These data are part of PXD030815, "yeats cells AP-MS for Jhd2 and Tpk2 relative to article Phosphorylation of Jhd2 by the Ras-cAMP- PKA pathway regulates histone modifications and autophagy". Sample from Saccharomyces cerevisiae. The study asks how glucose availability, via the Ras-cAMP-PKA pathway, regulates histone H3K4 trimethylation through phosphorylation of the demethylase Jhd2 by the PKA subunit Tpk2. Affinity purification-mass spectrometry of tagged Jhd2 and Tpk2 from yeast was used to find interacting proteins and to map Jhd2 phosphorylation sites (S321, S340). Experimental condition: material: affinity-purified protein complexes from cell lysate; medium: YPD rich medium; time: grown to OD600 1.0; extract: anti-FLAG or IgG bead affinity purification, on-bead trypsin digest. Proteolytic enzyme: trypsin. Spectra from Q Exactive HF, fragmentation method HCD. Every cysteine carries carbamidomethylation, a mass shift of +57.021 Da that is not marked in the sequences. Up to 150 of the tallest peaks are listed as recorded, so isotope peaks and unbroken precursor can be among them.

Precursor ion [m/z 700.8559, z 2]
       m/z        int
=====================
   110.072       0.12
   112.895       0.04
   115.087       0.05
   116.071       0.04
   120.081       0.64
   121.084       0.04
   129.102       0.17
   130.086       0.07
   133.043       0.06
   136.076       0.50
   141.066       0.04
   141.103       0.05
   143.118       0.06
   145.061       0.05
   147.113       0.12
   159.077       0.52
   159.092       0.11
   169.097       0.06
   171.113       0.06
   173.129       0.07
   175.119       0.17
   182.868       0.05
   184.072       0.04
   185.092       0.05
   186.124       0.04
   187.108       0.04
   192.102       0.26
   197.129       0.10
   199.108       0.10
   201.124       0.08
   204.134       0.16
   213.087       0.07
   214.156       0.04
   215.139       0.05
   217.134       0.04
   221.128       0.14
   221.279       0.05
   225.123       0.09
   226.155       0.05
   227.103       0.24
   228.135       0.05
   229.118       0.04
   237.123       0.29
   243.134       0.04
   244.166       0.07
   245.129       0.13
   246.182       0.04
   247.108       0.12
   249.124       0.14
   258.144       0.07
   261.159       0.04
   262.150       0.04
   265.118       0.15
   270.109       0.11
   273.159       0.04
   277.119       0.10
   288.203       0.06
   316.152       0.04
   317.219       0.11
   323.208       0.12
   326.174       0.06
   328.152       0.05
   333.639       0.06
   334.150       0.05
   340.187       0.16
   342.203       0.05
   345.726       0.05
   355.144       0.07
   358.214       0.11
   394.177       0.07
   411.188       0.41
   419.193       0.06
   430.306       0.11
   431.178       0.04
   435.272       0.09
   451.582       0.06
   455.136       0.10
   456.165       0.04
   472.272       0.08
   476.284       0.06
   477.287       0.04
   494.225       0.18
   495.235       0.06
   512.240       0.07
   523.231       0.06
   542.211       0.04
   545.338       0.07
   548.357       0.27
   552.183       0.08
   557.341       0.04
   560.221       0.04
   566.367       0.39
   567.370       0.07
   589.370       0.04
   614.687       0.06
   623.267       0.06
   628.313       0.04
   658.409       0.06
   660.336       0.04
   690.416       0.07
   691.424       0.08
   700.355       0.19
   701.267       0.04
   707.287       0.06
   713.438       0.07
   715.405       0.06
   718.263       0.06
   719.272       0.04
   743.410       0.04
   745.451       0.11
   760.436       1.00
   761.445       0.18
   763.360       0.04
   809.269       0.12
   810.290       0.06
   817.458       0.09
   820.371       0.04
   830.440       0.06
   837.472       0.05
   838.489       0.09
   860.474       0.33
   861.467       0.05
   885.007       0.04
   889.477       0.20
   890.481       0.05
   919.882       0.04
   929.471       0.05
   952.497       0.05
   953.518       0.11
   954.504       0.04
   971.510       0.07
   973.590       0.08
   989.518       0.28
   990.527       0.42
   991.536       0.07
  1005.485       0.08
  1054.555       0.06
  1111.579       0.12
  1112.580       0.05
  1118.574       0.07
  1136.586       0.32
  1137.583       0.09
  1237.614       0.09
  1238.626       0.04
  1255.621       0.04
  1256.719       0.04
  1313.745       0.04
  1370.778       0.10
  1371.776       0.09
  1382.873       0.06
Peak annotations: 147.113 = y1; 204.134 = y2; 317.219 = y3; 430.306 = y4; 545.338 = y5; 658.409 = y6; 745.451 = y7; 860.474 = y8; 989.518 = y9; 1136.586 = y10; 1237.614 = y11; 265.118 = b2; 129.102 = y1-18; 130.086 = y1-17; 186.124 = y2-18; 187.108 = y2-17; 971.510 = y9-18; 1118.574 = y10-18; 247.108 = b2-18; 394.177 = b3-18; 237.123 = a2; 316.152 = internal-DSL; 342.203 = internal-LDL; 431.178 = internal-DSLD; 120.081 = immonium F; 136.076 = immonium Y; 121.084 = immonium F M+1; 1137.583 = y10 M+1; 1238.626 = y11 M+1
What it could be:
1) YTFEDSLDLLGK: probable
Calculated mass: 1399.6871 Da | Precursor mass error: +7.2 ppm | Bonds covered: 11 of 11 | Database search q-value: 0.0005 | Cleavage: one end was not made by the enzyme | Order taken from the database: none